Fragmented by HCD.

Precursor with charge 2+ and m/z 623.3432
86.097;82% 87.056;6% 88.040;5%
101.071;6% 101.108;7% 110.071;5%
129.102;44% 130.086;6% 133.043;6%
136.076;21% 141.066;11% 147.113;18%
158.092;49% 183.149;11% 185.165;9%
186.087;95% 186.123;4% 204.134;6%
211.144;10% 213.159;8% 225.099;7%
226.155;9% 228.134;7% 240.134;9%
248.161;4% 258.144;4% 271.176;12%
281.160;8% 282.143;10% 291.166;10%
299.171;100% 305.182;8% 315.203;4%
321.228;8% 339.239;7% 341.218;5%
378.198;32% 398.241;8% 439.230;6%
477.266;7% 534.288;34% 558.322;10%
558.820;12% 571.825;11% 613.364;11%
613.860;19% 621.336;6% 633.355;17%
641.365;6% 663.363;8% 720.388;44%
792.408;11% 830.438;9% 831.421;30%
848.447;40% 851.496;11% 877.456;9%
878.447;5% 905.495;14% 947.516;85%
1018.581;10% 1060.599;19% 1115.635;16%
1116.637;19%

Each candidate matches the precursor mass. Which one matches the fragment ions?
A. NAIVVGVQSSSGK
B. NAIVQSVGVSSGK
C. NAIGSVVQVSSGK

The peptide is NAIVQSVGVSSGK (B). Per candidate, the matched b and y ions number 10 for A, 14 for B and 10 for C.

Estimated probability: 0.99
Identified fragments:
147.113  y1
204.134  y2
291.166  y3
378.198  y4
477.266  y5
534.288  y6
633.355  y7
720.388  y8
848.447  y9
947.516  y10
1060.599  y11
186.087  b2
299.171  b3
398.241  b4
129.102  y1-H2O
130.086  y1-NH3
186.123  y2-H2O
830.438  y9-H2O
831.421  y9-NH3
281.160  b3-H2O
282.143  b3-NH3
87.056  a1
158.092  a2
271.176  a3
185.165  internal IV-CO
213.159  internal IV
228.134  internal VQ
341.218  internal IVQ
86.097  imm L/I
101.071  imm Q
101.108  imm K